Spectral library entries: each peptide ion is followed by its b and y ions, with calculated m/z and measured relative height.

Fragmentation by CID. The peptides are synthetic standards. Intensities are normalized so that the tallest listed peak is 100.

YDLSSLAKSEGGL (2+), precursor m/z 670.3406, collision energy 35
246.145 (5) "y3"
279.098 (11) "b2"
331.179 (2) "y7++"
375.187 (2) "y4"
387.721 (2) "y8++"
392.182 (10) "b3"
439.735 (3) "b8++"
462.219 (11) "y5"
474.753 (2) "y10++"
479.214 (9) "b4"
483.251 (10) "b9++"
531.295 (14) "y11++"
547.772 (18) "b10++"
566.246 (8) "b5"
576.283 (11) "b11++"
588.809 (7) "y12++"
590.314 (100) "y6"
604.793 (74) "b12++"
661.352 (91) "y7"
679.330 (7) "b6"
750.367 (14) "b7"
774.436 (33) "y8"
861.468 (45) "y9"
878.462 (10) "b8"
948.500 (41) "y10"
965.494 (7) "b9"
1061.584 (16) "y11"
1094.536 (21) "b10"
1151.558 (7) "b11"
1176.611 (2) "y12"
1208.579 (6) "b12"

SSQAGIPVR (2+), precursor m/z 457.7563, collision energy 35
175.119 (3) "y1"
303.130 (6) "b3"
371.240 (100) "y3"
374.167 (27) "b4"
414.240 (3) "y8++"
431.188 (6) "b5"
484.324 (10) "y4"
541.346 (50) "y5"
544.273 (38) "b6"
612.383 (31) "y6"
740.441 (7) "y7"

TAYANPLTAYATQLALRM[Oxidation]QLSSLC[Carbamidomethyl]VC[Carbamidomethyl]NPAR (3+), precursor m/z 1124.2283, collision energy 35
336.155 (2) "b3"
407.193 (1) "b4"
457.252 (3) "y4"
521.235 (4) "b5"
617.282 (7) "y5"
618.288 (3) "b6"
702.840 (2) "y12++"
716.351 (5) "y6"
731.372 (2) "b7"
832.420 (3) "b8"
854.408 (12) "y14++"
876.381 (13) "y7"
903.457 (5) "b9"
910.950 (3) "y15++"
946.469 (8) "y16++"
984.006 (5) "b18++"
989.466 (19) "y8"
1003.011 (4) "y17++"
1048.036 (2) "b19++"
1066.520 (5) "b10"
1067.040 (16) "y18++"
1076.498 (9) "y9"
1104.578 (12) "b20++"
1137.557 (1) "b11"
1148.094 (4) "b21++"
1153.082 (18) "y20++"
1163.530 (14) "y10"
1191.610 (1) "b22++"
1234.614 (31) "y21++"
1238.605 (2) "b12"
1248.152 (3) "b23++"
1270.133 (25) "y22++"
1276.614 (6) "y11"
1320.656 (18) "y23++"
1328.167 (4) "b24++"
1366.664 (4) "b13"
1377.198 (4) "y24++"
1377.701 (12) "b25++"
1404.672 (2) "y12"
1425.725 (100) "y25++"
1457.717 (3) "b26++"
1479.748 (2) "b14"
1514.738 (5) "b27++"
1518.265 (2) "y27++"
1550.785 (3) "b15"
1551.708 (2) "y13"
1598.783 (2) "b29++"
1599.797 (7) "y28++"
1663.869 (1) "b16"
1819.970 (1) "b17"

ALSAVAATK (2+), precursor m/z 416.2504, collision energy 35
147.113 (2) "y1"
185.128 (31) "b2"
248.160 (2) "y2"
272.160 (5) "b3"
319.198 (4) "y3"
324.190 (4) "y7++"
343.198 (3) "b4"
380.732 (1) "y8++"
390.235 (6) "y4"
442.266 (5) "b5"
489.303 (9) "y5"
513.303 (3) "b6"
560.340 (8) "y6"
584.340 (2) "b7"
647.372 (100) "y7"
685.388 (8) "b8"

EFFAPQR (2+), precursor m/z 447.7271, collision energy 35
277.118 (4) "b2"
303.178 (1) "y2"
309.672 (5) "y5++"
400.230 (100) "y3"
424.187 (2) "b3"
471.267 (11) "y4"
495.224 (2) "b4"
618.336 (9) "y5"

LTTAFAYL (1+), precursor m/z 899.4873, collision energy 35
295.165 (2) "y2"
513.271 (7) "y4"
534.292 (8) "b5"
584.308 (4) "y5"
605.329 (51) "b6"
685.356 (11) "y6"
768.393 (100) "b7"
786.403 (6) "y7"